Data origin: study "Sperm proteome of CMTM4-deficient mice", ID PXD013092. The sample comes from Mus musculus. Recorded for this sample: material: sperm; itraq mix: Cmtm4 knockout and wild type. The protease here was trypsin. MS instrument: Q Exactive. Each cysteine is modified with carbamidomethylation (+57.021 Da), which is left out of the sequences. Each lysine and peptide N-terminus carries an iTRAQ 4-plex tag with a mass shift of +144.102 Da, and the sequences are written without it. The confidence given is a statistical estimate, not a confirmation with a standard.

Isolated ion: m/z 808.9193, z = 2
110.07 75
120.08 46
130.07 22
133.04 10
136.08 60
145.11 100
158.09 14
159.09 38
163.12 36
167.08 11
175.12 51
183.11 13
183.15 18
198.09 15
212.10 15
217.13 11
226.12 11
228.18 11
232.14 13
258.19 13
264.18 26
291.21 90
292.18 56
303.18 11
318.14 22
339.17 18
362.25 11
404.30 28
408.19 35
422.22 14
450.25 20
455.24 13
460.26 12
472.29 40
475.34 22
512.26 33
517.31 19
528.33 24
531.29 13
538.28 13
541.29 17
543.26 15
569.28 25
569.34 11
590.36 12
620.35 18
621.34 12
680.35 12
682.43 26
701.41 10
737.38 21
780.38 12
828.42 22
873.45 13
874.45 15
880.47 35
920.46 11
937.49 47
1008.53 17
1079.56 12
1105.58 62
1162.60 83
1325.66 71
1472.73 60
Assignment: FYGPAGPYGIFAGR
Certainty: 99%
Mods: only the fixed ones
Elemental formula: C76[13C]3H109N18[15N]O18
Monoisotopic mass: 1615.8269 Da
Precursor mass error: -1.8 ppm
Explained intensity: 50%
Cleavages seen: 11 of 13
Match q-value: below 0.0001
Protein: Membrane-associated progesterone receptor component 2 (Pgrmc2, Q80UU9)
Taxon: Mus musculus
Neutral mass: 1615.824 Da
Annotation: 120.08 (imm(F)), 136.08 (imm(Y)), 145.11 (tag ion), 158.09 (y(1)-NH3), 175.12 (y(1)), 226.12 (int. GPA), 232.14 (y(2)), 264.18 (a(1)), 292.18 (b(1)), 303.18 (y(3)), 318.14 (int. YGP), 450.25 (y(4)), 455.24 (b(2)), 512.26 (b(3)), 543.26 (int. PAGPYG), 620.35 (y(6)), 680.35 (b(5)), 737.38 (b(6)), 880.47 (y(8)), 920.46 (y(9)-NH3), 937.49 (y(9)), 1008.53 (y(10)), 1105.58 (y(11)), 1162.60 (y(12)), 1325.66 (y(13))